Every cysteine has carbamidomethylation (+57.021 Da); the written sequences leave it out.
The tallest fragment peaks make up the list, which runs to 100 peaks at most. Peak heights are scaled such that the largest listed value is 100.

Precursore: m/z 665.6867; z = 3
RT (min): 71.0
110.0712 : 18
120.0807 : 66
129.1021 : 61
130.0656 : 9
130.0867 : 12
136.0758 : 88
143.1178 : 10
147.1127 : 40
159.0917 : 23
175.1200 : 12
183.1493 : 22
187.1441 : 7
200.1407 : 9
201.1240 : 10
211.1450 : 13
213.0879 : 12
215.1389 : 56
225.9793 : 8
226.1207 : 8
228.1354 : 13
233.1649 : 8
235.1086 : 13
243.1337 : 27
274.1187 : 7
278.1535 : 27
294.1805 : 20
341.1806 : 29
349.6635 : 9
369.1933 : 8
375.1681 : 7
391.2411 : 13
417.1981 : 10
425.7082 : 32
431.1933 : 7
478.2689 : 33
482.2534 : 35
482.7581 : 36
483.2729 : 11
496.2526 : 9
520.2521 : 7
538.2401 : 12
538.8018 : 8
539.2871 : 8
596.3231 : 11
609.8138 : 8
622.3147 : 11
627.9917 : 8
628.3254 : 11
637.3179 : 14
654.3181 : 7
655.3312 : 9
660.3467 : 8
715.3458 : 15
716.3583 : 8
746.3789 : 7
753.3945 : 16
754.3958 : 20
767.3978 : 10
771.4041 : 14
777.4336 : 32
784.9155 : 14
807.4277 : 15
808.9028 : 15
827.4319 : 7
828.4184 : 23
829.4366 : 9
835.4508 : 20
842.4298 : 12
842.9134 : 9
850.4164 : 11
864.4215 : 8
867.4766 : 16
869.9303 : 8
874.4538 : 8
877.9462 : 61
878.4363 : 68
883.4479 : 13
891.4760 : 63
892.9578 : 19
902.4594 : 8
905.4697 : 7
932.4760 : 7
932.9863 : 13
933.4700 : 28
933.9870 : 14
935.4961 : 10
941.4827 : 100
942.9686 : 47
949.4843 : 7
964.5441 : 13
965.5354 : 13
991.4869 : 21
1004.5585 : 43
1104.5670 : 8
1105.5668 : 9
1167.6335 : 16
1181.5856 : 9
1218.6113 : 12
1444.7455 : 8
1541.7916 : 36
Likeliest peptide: IPDKPNYYLNLWSIMK
Match confidence: 99%
Modified residues: none; Bond coverage: 13 of 15; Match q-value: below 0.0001
Fragment assignments: y15++ 941.4827, immonium Y 136.0758, y7 891.4760, y1-H2O 129.1021, y8 1004.5585, y1 147.1127, y12 1541.7916, y4 478.2689, y6 777.4336, int PDK 341.1806, y2 278.1535, immonium W 159.0917, b7 828.4184, a2 183.1493, b8 991.4869, y13++ 835.4508, y14++ 892.9578, y9 1167.6335, int PDKPNY 715.3458, y12++ 771.4041, b2 211.1450, y15-NH3++ 932.9863, y3 391.2411, y1-NH3 130.0867, b10 1218.6113, y15+++ isotope 628.3254, b8++ 496.2526, b9 isotope 1105.5668, b10++ 609.8138, y11 1444.7455, y7-NH3 874.4538, y15+++ 627.9917, b9 1104.5670, int PNY 375.1681, y15-H2O++ 932.4760

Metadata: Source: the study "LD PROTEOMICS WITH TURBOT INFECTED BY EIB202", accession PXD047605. Taxon: Scophthalmus maximus. The protease here was trypsin. Mass spectrometer Q Exactive HF, fragmentation HCD.